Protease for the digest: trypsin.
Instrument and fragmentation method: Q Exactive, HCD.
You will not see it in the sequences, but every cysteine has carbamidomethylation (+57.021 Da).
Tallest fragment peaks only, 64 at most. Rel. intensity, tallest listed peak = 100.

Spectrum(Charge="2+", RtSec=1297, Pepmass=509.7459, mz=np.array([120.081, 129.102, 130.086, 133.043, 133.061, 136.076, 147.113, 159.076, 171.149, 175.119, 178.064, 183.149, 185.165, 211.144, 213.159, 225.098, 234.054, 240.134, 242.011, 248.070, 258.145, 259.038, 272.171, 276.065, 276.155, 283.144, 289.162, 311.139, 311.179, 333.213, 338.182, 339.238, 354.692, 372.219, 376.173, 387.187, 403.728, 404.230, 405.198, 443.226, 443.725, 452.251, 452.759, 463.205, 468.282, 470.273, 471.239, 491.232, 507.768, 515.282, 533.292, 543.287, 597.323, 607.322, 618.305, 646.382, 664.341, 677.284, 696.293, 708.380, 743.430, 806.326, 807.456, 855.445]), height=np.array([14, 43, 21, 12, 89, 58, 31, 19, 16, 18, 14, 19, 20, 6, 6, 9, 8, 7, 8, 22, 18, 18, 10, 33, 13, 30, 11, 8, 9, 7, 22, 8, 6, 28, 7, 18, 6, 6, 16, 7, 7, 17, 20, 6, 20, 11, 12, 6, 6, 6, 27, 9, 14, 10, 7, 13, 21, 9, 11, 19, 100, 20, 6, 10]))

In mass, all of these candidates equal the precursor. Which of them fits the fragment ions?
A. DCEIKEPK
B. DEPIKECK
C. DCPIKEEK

C, which is DCPIKEEK. Matched b and y fragment ions: 4 for A, 1 for B and 8 for C.

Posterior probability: 99%
Interpreted peaks:
| m/z | ion |
|---|---|
| 129.102 | y1-18 |
| 130.086 | y1-17 |
| 133.043 | imm(C(cam)) |
| 147.113 | y1 |
| 248.070 | a2 |
| 258.145 | y2-18 |
| 276.065 | b2 |
| 276.155 | y2 |
| 339.238 | int(PIK) |
| 372.219 | y6^2 |
| 387.187 | y3-18 |
| 405.198 | y3 |
| 443.226 | y7-18^2 |
| 443.725 | y7-17^2 |
| 468.282 | int(PIKE) |
| 515.282 | y4-18 |
| 533.292 | y4 |
| 597.323 | int(PIKEE) |
| 646.382 | y5 |
| 743.430 | y6 |
Another precursor seems to contribute: YFTHHSVK, charge 2, m/z 509.76; its peaks: b2 311.139, y3 333.213, y4 470.273, y6 708.380, y7 855.445